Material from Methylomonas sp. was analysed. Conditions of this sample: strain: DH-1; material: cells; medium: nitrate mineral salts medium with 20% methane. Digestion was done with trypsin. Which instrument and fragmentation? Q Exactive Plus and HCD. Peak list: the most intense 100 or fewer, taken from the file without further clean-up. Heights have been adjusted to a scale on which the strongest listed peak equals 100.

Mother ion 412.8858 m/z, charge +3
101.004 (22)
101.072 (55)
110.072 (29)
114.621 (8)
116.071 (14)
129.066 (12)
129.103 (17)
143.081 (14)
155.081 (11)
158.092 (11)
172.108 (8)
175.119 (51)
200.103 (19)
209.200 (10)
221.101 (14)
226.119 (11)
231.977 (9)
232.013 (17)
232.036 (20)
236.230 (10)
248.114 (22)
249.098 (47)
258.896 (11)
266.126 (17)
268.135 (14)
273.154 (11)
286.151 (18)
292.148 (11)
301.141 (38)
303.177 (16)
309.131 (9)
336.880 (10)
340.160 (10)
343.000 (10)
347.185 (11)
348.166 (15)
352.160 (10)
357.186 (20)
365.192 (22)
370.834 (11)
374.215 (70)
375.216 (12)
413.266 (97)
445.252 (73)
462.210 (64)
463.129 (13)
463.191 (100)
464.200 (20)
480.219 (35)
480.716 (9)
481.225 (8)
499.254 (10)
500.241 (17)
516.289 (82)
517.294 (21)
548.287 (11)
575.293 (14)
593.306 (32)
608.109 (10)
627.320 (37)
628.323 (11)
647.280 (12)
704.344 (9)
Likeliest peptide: QHVDIQAAAQR
How sure: 0.99
Mods: none | Elemental formula: C51H85N19O17 | Theoretical neutral mass: 1235.6371 Da | Precursor error: -1.2 ppm | Share of listed intensity explained: 65% | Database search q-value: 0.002 | Precursor neutral mass: 1235.636 Da
Peak assignments:
- a1, 101.072
- imm H, 110.072
- int AA, 143.081
- y1-NH3, 158.092
- int QA-CO, 172.108
- y1, 175.119
- int QA, 200.103
- b2-H2O, 248.114
- b2-NH3, 249.098
- b2, 266.126
- y2-NH3, 286.151
- y2, 303.177
- b3-H2O, 347.185
- b3-NH3, 348.166
- int HVD, 352.160
- y3-NH3, 357.186
- b3, 365.192
- y3, 374.215
- y3 M+1, 375.216
- y4, 445.252
- b4-H2O, 462.210
- b4-NH3, 463.191
- b4, 480.219
- b4 M+1, 481.225
- y5, 516.289
- y5 M+1, 517.294
- b5-H2O, 575.293
- b5, 593.306
- y6-NH3, 627.320
- y6-NH3 M+1, 628.323
- b6-NH3, 704.344